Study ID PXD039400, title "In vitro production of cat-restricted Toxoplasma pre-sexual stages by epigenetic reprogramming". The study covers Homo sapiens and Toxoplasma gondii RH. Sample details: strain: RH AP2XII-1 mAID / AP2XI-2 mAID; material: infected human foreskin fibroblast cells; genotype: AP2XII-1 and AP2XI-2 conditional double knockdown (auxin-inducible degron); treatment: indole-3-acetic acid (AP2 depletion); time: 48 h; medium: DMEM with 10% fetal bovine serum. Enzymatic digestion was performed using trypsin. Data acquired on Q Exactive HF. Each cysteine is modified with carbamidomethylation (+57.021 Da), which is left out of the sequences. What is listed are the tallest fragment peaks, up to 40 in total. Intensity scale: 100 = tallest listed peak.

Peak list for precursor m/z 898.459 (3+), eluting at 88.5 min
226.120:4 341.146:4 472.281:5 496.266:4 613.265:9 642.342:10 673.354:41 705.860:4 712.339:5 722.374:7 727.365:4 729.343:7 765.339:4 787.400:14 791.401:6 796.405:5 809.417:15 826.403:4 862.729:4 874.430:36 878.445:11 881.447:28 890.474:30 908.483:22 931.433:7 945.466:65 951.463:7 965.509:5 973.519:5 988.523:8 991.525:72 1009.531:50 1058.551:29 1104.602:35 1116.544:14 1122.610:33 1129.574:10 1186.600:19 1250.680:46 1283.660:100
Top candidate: ILVHSGDSVTIQCPGAIASNPQDVSK
Match probability: 0.99
Modified residues: only the fixed ones
Calculated mass: 2692.3490 Da
Share of listed intensity explained: 83%
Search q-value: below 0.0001
Measured neutral mass: 2692.355 Da
Order not shown by the fragments: I1-D7, P21-K26
Annotation:
226.120 4 internal-PQ
341.146 4 internal-PQD
472.281 5 unknown
496.266 4 b10-H2O^2+
613.265 9 unknown
642.342 10 y13^2+
673.354 41 y6
705.860 4 b13^2+
712.339 5 unknown
722.374 7 b7
727.365 4 unknown
729.343 7 unknown
765.339 4 unknown
787.400 14 y7
791.401 6 b8-H2O
796.405 5 unknown
809.417 15 b8
826.403 4 unknown
862.729 4 unknown
874.430 36 y8
878.445 11 unknown
881.447 28 unknown
890.474 30 b9-H2O
908.483 22 b9
931.433 7 unknown
945.466 65 y9
951.463 7 unknown
965.509 5 unknown
973.519 5 unknown
988.523 8 unknown
991.525 72 b10-H2O
1009.531 50 b10
1058.551 29 y10
1104.602 35 b11-H2O
1116.544 14 unknown
1122.610 33 b11
1129.574 10 y11
1186.600 19 y12
1250.680 46 b12
1283.660 100 y13